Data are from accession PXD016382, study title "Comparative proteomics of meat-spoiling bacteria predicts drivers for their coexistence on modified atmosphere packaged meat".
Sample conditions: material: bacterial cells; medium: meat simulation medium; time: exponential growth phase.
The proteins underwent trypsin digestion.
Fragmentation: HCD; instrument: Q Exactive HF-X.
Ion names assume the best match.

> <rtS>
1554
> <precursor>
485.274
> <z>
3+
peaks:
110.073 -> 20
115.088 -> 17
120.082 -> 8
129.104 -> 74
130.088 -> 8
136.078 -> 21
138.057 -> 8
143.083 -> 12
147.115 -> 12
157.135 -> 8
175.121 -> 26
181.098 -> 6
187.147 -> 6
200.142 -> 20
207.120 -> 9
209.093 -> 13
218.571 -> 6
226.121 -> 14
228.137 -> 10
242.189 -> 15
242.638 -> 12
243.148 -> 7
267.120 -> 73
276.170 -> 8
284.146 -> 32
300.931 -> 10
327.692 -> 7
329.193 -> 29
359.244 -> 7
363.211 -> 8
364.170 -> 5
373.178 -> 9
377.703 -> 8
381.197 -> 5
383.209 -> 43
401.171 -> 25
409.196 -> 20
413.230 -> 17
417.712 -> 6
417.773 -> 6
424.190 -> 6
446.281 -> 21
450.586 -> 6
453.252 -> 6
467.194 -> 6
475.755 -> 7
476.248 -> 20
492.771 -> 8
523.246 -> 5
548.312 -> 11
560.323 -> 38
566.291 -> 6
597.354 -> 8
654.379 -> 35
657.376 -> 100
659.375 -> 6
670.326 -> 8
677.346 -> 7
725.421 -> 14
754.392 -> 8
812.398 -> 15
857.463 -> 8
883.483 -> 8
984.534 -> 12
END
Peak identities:
654.379: y6
175.121: y1
110.073: immonium H
413.230: y3
725.421: y7
226.121: b2-NH3
242.638: y4^2
984.534: y10
207.120: y3^2
597.354: y5
363.211: y7^2
883.483: y9
276.170: y2
857.463: b9
492.771: y10^2
243.148: b2
327.692: y6^2
453.252: b4-NH3
Candidates, best first:
  NKNITGTAGIAHTR (confidence 0.99)
Elemental formula: C60H104N22O20
Explained intensity: 22%
Order not fixed by the main ion series: N1-K2, N3-I4, G6-T7